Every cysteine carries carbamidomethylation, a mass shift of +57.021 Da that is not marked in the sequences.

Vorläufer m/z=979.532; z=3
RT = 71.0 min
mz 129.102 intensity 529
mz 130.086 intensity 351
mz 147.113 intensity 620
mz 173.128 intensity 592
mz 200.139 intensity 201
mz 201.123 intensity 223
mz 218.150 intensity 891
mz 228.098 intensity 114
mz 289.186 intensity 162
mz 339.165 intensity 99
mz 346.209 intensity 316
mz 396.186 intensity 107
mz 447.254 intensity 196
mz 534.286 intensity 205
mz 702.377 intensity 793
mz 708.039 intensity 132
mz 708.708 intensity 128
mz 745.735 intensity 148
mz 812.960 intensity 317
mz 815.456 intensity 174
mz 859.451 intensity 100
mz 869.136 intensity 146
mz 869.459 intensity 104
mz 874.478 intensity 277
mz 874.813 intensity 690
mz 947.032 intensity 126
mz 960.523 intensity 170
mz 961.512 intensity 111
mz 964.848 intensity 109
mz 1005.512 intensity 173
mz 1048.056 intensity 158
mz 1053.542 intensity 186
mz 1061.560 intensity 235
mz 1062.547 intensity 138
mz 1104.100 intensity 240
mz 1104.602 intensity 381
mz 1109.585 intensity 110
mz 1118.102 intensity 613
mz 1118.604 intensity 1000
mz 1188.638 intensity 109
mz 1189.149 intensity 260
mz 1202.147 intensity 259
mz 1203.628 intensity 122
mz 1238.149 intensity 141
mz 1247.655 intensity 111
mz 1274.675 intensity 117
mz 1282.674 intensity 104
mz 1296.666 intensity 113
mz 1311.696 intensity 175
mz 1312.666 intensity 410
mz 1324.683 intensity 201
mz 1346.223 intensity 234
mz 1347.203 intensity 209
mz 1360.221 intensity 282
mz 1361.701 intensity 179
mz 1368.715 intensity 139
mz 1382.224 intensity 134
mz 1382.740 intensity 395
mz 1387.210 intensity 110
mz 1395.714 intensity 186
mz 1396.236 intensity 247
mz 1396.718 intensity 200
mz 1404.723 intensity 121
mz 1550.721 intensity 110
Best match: TVDGPSGKLWRDGRGALQNIIPASTGAAK
Estimated probability: 0.90
Competing matches: nothing close
Modified residues: none | Calculated monoisotopic mass: 2935.5628 Da | Organism: Homo sapiens | Precursor neutral mass: 2935.574 Da
Assigned peaks:
mz 129.102 intensity 529 y1-H2O
mz 130.086 intensity 351 y1-NH3
mz 147.113 intensity 620 y1
mz 173.128 intensity 592 a2
mz 200.139 intensity 201 y2-H2O
mz 201.123 intensity 223 b2
mz 218.150 intensity 891 y2
mz 228.098 intensity 114 ?
mz 289.186 intensity 162 y3
mz 339.165 intensity 99 ?
mz 346.209 intensity 316 y4
mz 396.186 intensity 107 ?
mz 447.254 intensity 196 y5
mz 534.286 intensity 205 y6
mz 702.377 intensity 793 y8
mz 708.039 intensity 132 ?
mz 708.708 intensity 128 ?
mz 745.735 intensity 148 ?
mz 812.960 intensity 317 y17 2+
mz 815.456 intensity 174 y9
mz 859.451 intensity 100 ?
mz 869.136 intensity 146 ?
mz 869.459 intensity 104 ?
mz 874.478 intensity 277 y26 3+
mz 874.813 intensity 690 y26 3+ 13C
mz 947.032 intensity 126 ?
mz 960.523 intensity 170 ?
mz 961.512 intensity 111 ?
mz 964.848 intensity 109 ?
mz 1005.512 intensity 173 ?
mz 1048.056 intensity 158 ?
mz 1053.542 intensity 186 ?
mz 1061.560 intensity 235 b20 2+
mz 1062.547 intensity 138 ?
mz 1104.100 intensity 240 ?
mz 1104.602 intensity 381 ?
mz 1109.585 intensity 110 b21-NH3 2+
mz 1118.102 intensity 613 b21 2+
mz 1118.604 intensity 1000 b21 2+ 13C
mz 1188.638 intensity 109 ?
mz 1189.149 intensity 260 ?
mz 1202.147 intensity 259 b23 2+
mz 1203.628 intensity 122 ?
mz 1238.149 intensity 141 ?
mz 1247.655 intensity 111 ?
mz 1274.675 intensity 117 ?
mz 1282.674 intensity 104 ?
mz 1296.666 intensity 113 ?
mz 1311.696 intensity 175 ?
mz 1312.666 intensity 410 b12
mz 1324.683 intensity 201 b26 2+
mz 1346.223 intensity 234 ?
mz 1347.203 intensity 209 ?
mz 1360.221 intensity 282 b27 2+
mz 1361.701 intensity 179 ?
mz 1368.715 intensity 139 y27 2+
mz 1382.224 intensity 134 ?
mz 1382.740 intensity 395 ?
mz 1387.210 intensity 110 b28-NH3 2+
mz 1395.714 intensity 186 b28 2+
mz 1396.236 intensity 247 ?
mz 1396.718 intensity 200 ?
mz 1404.723 intensity 121 ?
mz 1550.721 intensity 110 ?

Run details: Source species: Homo sapiens. Conditions of this sample: clinical group: histologically normal; time: adult; material: gallbladder; extract: basic reversed-phase peptide fractionation; method: basic reversed-phase fractionation, LTQ Orbitrap Elite; fraction: 01. The sample was digested using trypsin. The spectra were recorded with HCD fragmentation.